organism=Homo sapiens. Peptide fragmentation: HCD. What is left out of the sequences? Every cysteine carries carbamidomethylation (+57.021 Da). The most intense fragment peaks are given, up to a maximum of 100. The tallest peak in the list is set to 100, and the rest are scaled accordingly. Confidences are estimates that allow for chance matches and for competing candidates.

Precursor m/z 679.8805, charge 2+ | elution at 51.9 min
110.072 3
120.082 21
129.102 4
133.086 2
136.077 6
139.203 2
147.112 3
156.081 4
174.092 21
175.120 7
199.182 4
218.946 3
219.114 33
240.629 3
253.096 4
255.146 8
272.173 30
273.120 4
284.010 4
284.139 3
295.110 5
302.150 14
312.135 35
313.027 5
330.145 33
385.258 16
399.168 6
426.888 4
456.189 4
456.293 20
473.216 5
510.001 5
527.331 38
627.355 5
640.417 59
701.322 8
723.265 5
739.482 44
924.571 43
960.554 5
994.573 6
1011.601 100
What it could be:
1. AFQ(+0.98)SGQVLAALPR	65%
2. AFQSGQVLAALPR via the M+1 peak	30%
The extra dalton could be deamidation or an isotope peak.
Source protein: Carboxypeptidase B2 (CPB2, Q96IY4)
Protein positions: 22-34
Taxon: Homo sapiens
Observed mass: 1357.746 Da
Ion assignments (first sequence): immonium F = 120.082, y(1) = 175.120, b(2) = 219.114, y(2)-17 = 255.146, y(2) = 272.173, int. SGQ = 273.120, b(3)-18 = 330.145, y(3) = 385.258, y(4) = 456.293, y(5) = 527.331, y(6) = 640.417, b(7)-18 = 701.322, y(7) = 739.482, y(9) = 924.571, y(10)-17 = 994.573, y(10) = 1011.601